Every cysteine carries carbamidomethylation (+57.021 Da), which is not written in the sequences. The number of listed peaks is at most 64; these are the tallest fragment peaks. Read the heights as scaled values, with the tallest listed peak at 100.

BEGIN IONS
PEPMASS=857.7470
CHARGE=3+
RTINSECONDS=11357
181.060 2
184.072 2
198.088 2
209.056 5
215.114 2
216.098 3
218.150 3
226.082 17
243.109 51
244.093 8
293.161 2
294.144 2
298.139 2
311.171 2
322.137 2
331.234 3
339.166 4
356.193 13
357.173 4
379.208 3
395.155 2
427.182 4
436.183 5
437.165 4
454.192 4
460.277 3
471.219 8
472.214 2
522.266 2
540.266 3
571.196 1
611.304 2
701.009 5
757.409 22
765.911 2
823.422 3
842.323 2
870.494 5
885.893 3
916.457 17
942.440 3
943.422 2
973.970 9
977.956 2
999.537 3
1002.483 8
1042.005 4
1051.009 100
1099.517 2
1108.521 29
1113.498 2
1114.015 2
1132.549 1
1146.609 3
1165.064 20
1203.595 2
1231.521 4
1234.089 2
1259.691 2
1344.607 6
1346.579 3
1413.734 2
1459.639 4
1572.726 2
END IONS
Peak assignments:
y19 2+	1051.01
b2	243.11
y20 2+	1108.52
y7	757.41
y21 2+	1165.06
b2-NH3	226.08
y16 2+	916.46
b3	356.19
y17 2+	973.97
y18 2+	1002.48
b4	471.22
y8	870.49
internal-PAEE	427.18
b3-NH3	339.17
y19-H2O 2+	1042.01
b4-NH3	454.19
y4	460.28
y9	999.54
internal-PAEEL	540.27
y10	1146.61
y3	331.23
y7 2+	379.21
y2	218.15
y14 2+	823.42
internal-PAE	298.14
y20-H2O 2+	1099.52
a2	215.11
internal-PAEELA	611.30
y13 2+	765.91
y11	1259.69
internal-PGDGED	571.20
Ranking:
* NQIDPGDGEDRDLFELPAEELAK - confident
Mods: none
Monoisotopic mass: 2570.2136 Da
Precursor error: +2.1 ppm
Explained intensity: 79%
Bonds covered: 16 of 22
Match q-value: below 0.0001
Neutral mass: 2570.219 Da
Stretches of unproven order: N1-Q2, G8-E9, R11-D12, P17-E19, A22-K23

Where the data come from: The sample: organism: Synechococcus; treatment: cyanophage infection. Peptides were produced with trypsin as the protease. Instrument: Q Exactive (fragmentation by HCD).